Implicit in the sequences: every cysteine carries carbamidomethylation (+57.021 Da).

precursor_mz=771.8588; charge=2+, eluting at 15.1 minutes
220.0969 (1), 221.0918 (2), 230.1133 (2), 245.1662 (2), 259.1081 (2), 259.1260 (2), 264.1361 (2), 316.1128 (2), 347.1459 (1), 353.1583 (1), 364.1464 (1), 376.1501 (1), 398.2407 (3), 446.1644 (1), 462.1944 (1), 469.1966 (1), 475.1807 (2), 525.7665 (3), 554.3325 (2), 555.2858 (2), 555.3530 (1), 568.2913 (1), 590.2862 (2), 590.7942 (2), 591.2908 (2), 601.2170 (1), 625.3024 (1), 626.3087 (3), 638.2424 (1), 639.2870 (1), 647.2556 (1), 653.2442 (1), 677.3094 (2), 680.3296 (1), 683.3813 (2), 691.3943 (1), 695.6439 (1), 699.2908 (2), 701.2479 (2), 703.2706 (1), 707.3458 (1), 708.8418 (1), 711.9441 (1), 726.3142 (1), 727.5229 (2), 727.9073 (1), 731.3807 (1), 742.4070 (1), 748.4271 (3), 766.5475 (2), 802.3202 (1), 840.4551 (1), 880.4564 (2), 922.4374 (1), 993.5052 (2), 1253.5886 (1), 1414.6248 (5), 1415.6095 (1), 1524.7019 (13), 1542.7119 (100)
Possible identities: {"Q[+0.9840]YAEGNMGHRPGPK": "85%"}
Elemental formula: C65H99N21O21S
Monoisotopic mass: 1541.7045 Da
Precursor error: -0.9 ppm
Intensity explained: 58%
Cleavages seen: 8 of 13
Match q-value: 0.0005
Protein: Glutamine synthetase (glnA, A0A0H3C9D7)
Location: 165-178
Organism: Caulobacter vibrioides
Order not fixed by the main ion series: Y2-A3, N6-M7, P11-K14
Fragment ions: {"364.1464": "b3", "398.2407": "y4", "475.1807": "b4-H2O", "525.7665": "y10++", "554.3325": "y5", "590.2862": "y11++", "691.3943": "y6", "707.3458": "y13++", "731.3807": "y7-NH3", "748.4271": "y7", "993.5052": "y9", "1542.7119": "p"}

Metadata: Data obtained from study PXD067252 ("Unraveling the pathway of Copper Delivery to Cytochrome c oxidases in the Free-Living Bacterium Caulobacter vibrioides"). The sample originates from Caulobacter vibrioides NA1000. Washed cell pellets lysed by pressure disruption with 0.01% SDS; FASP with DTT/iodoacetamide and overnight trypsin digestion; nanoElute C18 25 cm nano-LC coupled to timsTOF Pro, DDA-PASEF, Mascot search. Experimental condition: strain: NA1000; material: whole cells. The digesting enzyme was trypsin. The measurements were made on timsTOF Pro.